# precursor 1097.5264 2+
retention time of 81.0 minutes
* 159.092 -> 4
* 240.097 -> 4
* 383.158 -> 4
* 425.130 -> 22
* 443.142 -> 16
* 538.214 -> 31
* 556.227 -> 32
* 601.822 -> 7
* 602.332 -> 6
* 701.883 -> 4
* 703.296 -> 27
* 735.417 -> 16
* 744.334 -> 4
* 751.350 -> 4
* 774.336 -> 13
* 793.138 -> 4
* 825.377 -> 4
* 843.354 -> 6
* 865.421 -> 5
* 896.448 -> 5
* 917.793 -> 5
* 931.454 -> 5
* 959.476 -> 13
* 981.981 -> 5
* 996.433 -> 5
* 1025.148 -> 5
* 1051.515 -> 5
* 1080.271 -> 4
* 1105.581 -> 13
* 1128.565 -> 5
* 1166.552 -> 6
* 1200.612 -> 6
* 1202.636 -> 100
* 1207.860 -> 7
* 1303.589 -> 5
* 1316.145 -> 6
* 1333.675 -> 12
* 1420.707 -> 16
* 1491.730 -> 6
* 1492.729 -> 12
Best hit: [-17.0265]-QEDSLFASMPPLC[+57.0215]PIGSHPK, 90%
PTMs: cyclisation to pyroglutamate on the N-terminus and carbamidomethylation on C13; Theoretical neutral mass: 2193.0235 Da; Error: +6.7 ppm; Intensity explained: 69%; Cleavages seen: 8 of 19; Protein: YEATS domain-containing protein 2 (YEATS2, Q9ULM3); Location: 553-572
Fragment assignments: y11 = 1202.636 | b5 = 556.227 | b5-H2O = 538.214 | b6 = 703.296 | b4-H2O = 425.130 | b4 = 443.142 | y13 = 1420.707 | y7 = 735.417 | y10 = 1105.581 | b7 = 774.336 | y12 = 1333.675 | y11²⁺ = 601.822 | y14 = 1491.730 | b8-H2O = 843.354

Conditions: Organism(s): Homo sapiens. Sample details: strain: U2OS; treatment: hydroxyurea; time: 2 h; extract: His10-SUMO-2 conjugate purification (denaturing). Enzyme: trypsin. MS2 fragmentation method: HCD.